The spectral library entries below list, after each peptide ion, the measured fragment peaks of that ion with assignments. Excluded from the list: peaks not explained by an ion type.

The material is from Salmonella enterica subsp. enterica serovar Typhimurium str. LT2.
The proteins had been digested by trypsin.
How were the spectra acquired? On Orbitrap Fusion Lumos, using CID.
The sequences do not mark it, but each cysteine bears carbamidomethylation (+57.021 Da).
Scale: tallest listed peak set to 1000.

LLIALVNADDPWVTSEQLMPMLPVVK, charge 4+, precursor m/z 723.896
392.24: I = 300 "y7 2+"
411.30: I = 20 "b4"
442.30: I = 51 "y4"
446.19: I = 17 "int(TSEQ)"
457.76: I = 41 "y8 2+"
524.38: I = 61 "b5"
555.39: I = 29 "y5"
623.45: I = 161 "b6"
642.86: I = 27 "y11 2+"
686.37: I = 29 "y12 2+"
686.43: I = 26 "y6"
700.33: I = 116 "int(PWVTSE)"
736.90: I = 157 "y13 2+"
737.49: I = 32 "b7"
783.48: I = 1000 "y7"
786.43: I = 97 "y14 2+"
808.53: I = 21 "b8"
914.52: I = 67 "y8"
923.56: I = 25 "b9"
928.00: I = 35 "y16 2+"
1027.61: I = 17 "y9"
1038.58: I = 118 "b10"
1135.64: I = 30 "b11"
1321.71: I = 47 "b12"
1420.78: I = 33 "b13"
Match probability: 99%

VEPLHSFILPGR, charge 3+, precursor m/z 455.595
229.12: I = 106 "b2"
329.19: I = 56 "y3"
379.56: I = 55 "y10 3+"
405.71: I = 13 "b7 2+"
442.28: I = 32 "y4"
462.25: I = 25 "b8 2+"
463.77: I = 16 "y8 2+"
518.80: I = 34 "b9 2+"
555.36: I = 21 "y5"
559.83: I = 59 "y10-H2O 2+"
568.83: I = 1000 "y10 2+"
624.35: I = 24 "y11-H2O 2+"
633.36: I = 32 "y11 2+"
923.50: I = 11 "b8"
Match probability: 99%

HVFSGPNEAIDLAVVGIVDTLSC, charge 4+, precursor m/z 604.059
266.08: I = 465 "y2"
434.70: I = 376 "b8 2+"
470.22: I = 731 "b9 2+"
480.21: I = 116 "y4"
517.76: I = 88 "b10-H2O 2+"
526.76: I = 557 "b10 2+"
577.23: I = 90 "y5-H2O"
584.28: I = 105 "b11 2+"
584.78: I = 107 "b11 2+ isotope"
595.24: I = 752 "y5"
640.82: I = 138 "b12 2+"
641.32: I = 155 "b12 2+ isotope"
676.34: I = 479 "b13 2+"
694.31: I = 1000 "y6"
725.87: I = 981 "b14 2+"
775.40: I = 769 "b15 2+"
775.91: I = 925 "b15 2+ isotope"
795.40: I = 100 "b16-NH3 2+"
803.91: I = 505 "b16 2+"
804.42: I = 870 "b16 2+ isotope"
807.39: I = 348 "y7"
846.40: I = 142 "y8-H2O"
860.46: I = 192 "b17 2+"
864.41: I = 914 "y8"
909.98: I = 92 "b18 2+"
939.43: I = 135 "b9"
963.48: I = 165 "y9"
1018.02: I = 154 "b20 2+"
Match probability: 99%

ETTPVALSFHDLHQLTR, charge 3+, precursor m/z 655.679
314.13: I = 39 "b3-H2O"
327.69: I = 26 "y5 2+"
384.23: I = 145 "y6 2+"
389.25: I = 14 "y3"
411.19: I = 27 "b4-H2O"
441.74: I = 20 "y7 2+"
510.26: I = 204 "b5-H2O"
517.31: I = 55 "y4"
545.30: I = 1000 "y14 3+"
578.98: I = 195 "y15 3+"
581.29: I = 240 "b6-H2O"
583.81: I = 73 "y9 2+"
627.32: I = 633 "y10 2+"
649.67: I = 214 "p-H2O 3+"
650.01: I = 372 "p-NH3 3+"
683.86: I = 378 "y11 2+"
694.38: I = 123 "b7-H2O"
715.86: I = 48 "b13-H2O 2+"
719.38: I = 790 "y12 2+"
768.92: I = 77 "y13 2+"
779.89: I = 17 "b14-H2O 2+"
817.44: I = 725 "y14 2+"
836.42: I = 11 "b15-H2O 2+"
867.97: I = 205 "y15 2+"
1180.56: I = 95 "b11-H2O"
Match probability: 99%

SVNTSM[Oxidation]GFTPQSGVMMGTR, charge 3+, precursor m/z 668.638
333.19: I = 167 "y3"
402.20: I = 39 "b4"
464.23: I = 188 "y4"
471.21: I = 34 "b5-H2O"
523.25: I = 109 "y10-H2O 2+"
532.25: I = 863 "y10 2+"
573.77: I = 96 "y11-H2O 2+"
582.78: I = 1000 "y11 2+"
595.27: I = 367 "y5"
636.27: I = 104 "b6"
647.30: I = 73 "y12-H2O 2+"
675.82: I = 35 "y13-H2O 2+"
684.82: I = 190 "y13 2+"
694.34: I = 95 "y6"
749.34: I = 36 "y14-H2O 2+"
751.36: I = 150 "y7"
758.34: I = 82 "y14 2+"
792.85: I = 38 "y15-H2O 2+"
801.86: I = 62 "y15 2+"
822.34: I = 111 "b8-H2O"
823.33: I = 71 "b8-NH3"
838.39: I = 109 "y8"
840.35: I = 497 "b8"
852.38: I = 33 "y16 2+"
900.40: I = 131 "y17-H2O 2+"
909.40: I = 83 "y17 2+"
923.39: I = 125 "b9-H2O"
941.40: I = 327 "b9"
1063.50: I = 60 "y10"
Match probability: 99%